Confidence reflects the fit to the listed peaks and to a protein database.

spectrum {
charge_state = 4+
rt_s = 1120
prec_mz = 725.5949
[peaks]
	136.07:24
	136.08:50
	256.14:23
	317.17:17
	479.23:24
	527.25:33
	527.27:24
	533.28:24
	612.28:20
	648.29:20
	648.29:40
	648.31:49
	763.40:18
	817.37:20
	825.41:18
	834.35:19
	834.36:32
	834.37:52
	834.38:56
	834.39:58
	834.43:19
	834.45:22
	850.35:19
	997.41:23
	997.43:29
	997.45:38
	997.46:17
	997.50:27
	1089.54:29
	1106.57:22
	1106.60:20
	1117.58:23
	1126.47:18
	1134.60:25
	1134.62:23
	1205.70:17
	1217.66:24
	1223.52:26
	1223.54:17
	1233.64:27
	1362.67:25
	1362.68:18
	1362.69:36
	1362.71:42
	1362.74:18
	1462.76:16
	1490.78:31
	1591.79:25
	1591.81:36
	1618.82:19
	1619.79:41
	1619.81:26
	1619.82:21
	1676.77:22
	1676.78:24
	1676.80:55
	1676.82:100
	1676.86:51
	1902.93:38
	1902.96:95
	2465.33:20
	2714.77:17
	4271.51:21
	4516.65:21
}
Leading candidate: SPRGEPRAPWVEQEGPEYWDRETQ (confidence 99%)
Modified residues: none; Elemental formula: C127H183N37O42; Calculated monoisotopic mass: 2898.3321 Da; Intensity explained: 39%; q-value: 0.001; Precursor neutral mass: 2898.350 Da
Annotated peaks:
y4 533.28
y5 648.29
y6 834.38
y7 997.43
y8 1126.47
y9 1223.54
y9^2 612.28
b5 527.25
b10 1134.60
b11 1233.64
b12 1362.69
b13 1490.78
b14 1619.79
b15 1676.82
b17 1902.93
y6-17 817.37
b7-17 763.40
b8-17 834.43
b10-17 1117.58
a10 1106.60
a13 1462.76
a14 1591.81
imm Y 136.08

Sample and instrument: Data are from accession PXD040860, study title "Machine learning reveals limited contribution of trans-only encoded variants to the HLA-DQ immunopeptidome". Source organism: Homo sapiens. The sample: run type: fraction series; strain: IHW09023; material: HLA-homozygous B lymphoblastoid cells; medium: RPMI with 15% fetal bovine serum and sodium pyruvate; extract: HLA-DQ-bound peptides (SPVL3 antibody affinity eluate); fraction: RP-HPLC fraction 22. Enzyme: none (no digestion step). Analysis was carried out on TripleTOF 5600.